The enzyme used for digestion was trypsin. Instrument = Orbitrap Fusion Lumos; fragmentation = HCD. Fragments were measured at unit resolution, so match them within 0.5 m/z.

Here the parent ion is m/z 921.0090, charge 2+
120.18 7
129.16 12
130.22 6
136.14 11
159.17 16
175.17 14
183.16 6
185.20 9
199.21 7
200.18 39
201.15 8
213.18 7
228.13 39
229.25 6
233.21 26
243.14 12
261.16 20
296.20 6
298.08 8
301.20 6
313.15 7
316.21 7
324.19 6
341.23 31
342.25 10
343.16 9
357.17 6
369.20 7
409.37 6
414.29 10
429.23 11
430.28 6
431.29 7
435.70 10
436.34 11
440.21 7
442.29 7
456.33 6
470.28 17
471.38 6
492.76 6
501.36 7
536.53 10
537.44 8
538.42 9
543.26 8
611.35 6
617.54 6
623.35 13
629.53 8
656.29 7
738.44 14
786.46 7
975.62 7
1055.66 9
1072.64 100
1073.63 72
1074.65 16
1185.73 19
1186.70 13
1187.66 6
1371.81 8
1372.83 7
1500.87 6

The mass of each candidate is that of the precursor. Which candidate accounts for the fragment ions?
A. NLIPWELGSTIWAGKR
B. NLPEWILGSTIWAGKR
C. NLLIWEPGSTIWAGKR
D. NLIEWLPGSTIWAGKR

D, i.e. NLIEWLPGSTIWAGKR. Number of matched b and y ions: 7 for A, 5 for B, 9 for C and 13 for D.

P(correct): 99%
Fragment ions:
m/z 159.17: immonium W
m/z 175.17: y1
m/z 200.18: a2
m/z 228.13: b2
m/z 313.15: a3
m/z 324.19: b3-NH3
m/z 341.23: b3
m/z 414.29: y4-NH3
m/z 431.29: y4
m/z 442.29: a4
m/z 470.28: b4
m/z 471.38: b4 isotope
m/z 617.54: y5
m/z 656.29: b5
m/z 975.62: y9
m/z 1055.66: y10-NH3
m/z 1072.64: y10
m/z 1073.63: y10 isotope
m/z 1185.73: y11
m/z 1186.70: y11 isotope
m/z 1371.81: y12
m/z 1372.83: y12 isotope
m/z 1500.87: y13